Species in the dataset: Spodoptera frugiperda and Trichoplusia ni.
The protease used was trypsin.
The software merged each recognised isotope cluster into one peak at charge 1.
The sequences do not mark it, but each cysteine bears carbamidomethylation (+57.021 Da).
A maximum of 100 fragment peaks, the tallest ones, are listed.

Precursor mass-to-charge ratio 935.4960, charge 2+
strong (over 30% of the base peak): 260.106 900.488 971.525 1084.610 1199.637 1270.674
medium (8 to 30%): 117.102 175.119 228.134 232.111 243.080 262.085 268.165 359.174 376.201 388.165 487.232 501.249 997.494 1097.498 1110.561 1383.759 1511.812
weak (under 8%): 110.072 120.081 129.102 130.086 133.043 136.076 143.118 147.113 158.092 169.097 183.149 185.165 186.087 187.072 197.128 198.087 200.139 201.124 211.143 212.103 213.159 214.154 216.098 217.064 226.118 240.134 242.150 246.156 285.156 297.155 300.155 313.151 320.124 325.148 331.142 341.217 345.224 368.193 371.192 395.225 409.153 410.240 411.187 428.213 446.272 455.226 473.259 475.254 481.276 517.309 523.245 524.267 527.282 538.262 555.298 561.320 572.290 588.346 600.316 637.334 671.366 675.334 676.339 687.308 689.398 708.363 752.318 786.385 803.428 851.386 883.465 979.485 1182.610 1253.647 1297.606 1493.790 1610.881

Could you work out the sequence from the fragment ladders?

Precursor m/z = 935.4960, charge = 2+, neutral mass = 1868.977 Da.

y fragments, read from the C-terminus, starting with one water and one proton (19.018):
y1 175.119: +156.101 = R
y2 246.156: +71.037 = A
y3 345.224: +99.068 = V
y4 446.272: +101.048 = T
y5 517.309: +71.037 = A
y6 588.346: +71.037 = A
y7 689.398: +101.052 = T
y9 900.488: +211.090 = perhaps N + P (order unknown)
y10 971.525: +71.037 = A
y11 1084.610: +113.085 = L/I
y12 1199.637: +115.027 = D
y13 1270.674: +71.037 = A
y14 1383.759: +113.085 = L/I
y15 1511.812: +128.053 = Q
y16 1610.881: +99.069 = V
Beyond the last y ion, up to the whole peptide (MH+): 259.10 = perhaps C(+57.02) + V, or M + Q (order unknown)

Start at 1.007 (a proton) and follow the b series from the N-terminus:
b2 260.106: +259.099 = perhaps C(+57.02) + V, or M + Q (order unknown)
b3 359.174: +99.068 = V
b4 487.232: +128.058 = Q
b5 600.316: +113.084 = L/I
b? 786.385: +186.069 = perhaps W, or A + D, or E + G (order unknown)

So far the sequence reads <gap 259.099>VQLADLA<gap 211.090>TAATVAR, with masses in place of the unread parts. Each L may be isoleucine.

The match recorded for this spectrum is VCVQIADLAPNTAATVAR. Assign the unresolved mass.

Gap 259.099 -> VC[+57.0215] (259.099)
Gap 211.090 -> PN (211.096)
The peptide's calculated mass is 1868.978 Da.

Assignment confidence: high, 99%
Marked peaks: 133.043 (C(cam) immonium); 158.092 (y1-NH3); 169.097 (internal AP); 175.119 (y1); 187.072 (internal AD); 198.087 (internal NT-H2O); 200.139 (internal VQ-CO); 201.124 (internal TV); 212.103 (internal PN); 214.154 (internal QI-CO); 216.098 (internal NT); 228.134 (internal VQ); 232.111 (a2); 242.150 (internal QI); 246.156 (y2); 260.106 (b2); 300.155 (internal IAD); 313.151 (internal PNT); 341.217 (internal VQI); 345.224 (y3); 359.174 (b3); 371.192 (internal ADLA); 388.165 (internal CVQ); 428.213 (internal QIAD); 446.272 (y4); 455.226 (internal PNTAA); 487.232 (b4); 501.249 (internal CVQI); 517.309 (y5); 588.346 (y6); 600.316 (b5); 689.398 (y7); 786.385 (b7); 883.465 (y9-NH3); 900.488 (y9); 971.525 (y10); 1084.610 (y11); 1182.610 (y12-NH3); 1199.637 (y12); 1253.647 (y13-NH3); 1270.674 (y13); 1383.759 (y14); 1511.812 (y15); 1610.881 (y16)